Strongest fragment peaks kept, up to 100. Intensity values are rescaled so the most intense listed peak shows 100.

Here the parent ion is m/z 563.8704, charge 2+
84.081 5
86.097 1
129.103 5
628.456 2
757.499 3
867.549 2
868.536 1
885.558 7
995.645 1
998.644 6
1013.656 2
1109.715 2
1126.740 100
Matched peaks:
628.456 y5
757.499 y6
885.558 y7
998.644 y8
867.549 b7
995.645 b8
868.536 y7-NH3
1126.740 precursor
84.081 K-NH3 immonium
86.097 L/I immonium
Top candidate: KLQELVRKL, probability 99%
PTMs: none
Calculated monoisotopic mass: 1125.7234 Da
Precursor error: +2.5 ppm
Bonds covered: 6 of 8
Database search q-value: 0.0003

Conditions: Species sampled: Homo sapiens. Sample conditions: run type: fraction series; strain: SK-N-MC expressing HLA-A*02:01; material: cells; health: Ewing sarcoma; treatment: untreated; extract: HLA class I peptides (bb7.2 immunoprecipitation); fraction: 10. Protease: none. The mass spectrometer was Orbitrap Fusion.